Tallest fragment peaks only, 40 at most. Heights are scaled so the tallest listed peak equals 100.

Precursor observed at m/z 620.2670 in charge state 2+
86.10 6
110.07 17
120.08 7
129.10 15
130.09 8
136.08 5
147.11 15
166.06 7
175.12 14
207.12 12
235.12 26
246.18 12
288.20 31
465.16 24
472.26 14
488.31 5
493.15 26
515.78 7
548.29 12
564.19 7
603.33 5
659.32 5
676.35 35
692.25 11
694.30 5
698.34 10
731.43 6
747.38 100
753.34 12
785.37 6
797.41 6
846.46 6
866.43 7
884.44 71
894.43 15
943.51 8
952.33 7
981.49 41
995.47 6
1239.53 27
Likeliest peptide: C[Pyro-carbamidomethyl]DPHAQMEIR (75%)
Observed mass: 1238.519 Da
Peak annotations:
- 86.10: imm(L/I)
- 110.07: imm(H)
- 175.12: y1
- 207.12: internal PH-28
- 235.12: internal PH
- 288.20: y2
- 465.16: a4
- 493.15: b4
- 548.29: y4
- 564.19: b5
- 659.32: y5-17
- 676.35: y5
- 692.25: b6
- 694.30: internal PHAQME
- 747.38: y6
- 866.43: y7-18
- 884.44: y7
- 952.33: b8
- 981.49: y8
- 1239.53: prec

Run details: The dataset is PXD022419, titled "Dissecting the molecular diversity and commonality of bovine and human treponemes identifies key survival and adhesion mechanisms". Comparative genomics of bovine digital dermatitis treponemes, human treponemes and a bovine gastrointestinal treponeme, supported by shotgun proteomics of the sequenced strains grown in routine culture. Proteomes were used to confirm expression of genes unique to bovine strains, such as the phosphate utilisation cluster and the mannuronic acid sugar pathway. Experimental condition: organism: Treponema phagedenis; material: cell pellet. The protease used was trypsin. Instrument: Q Exactive.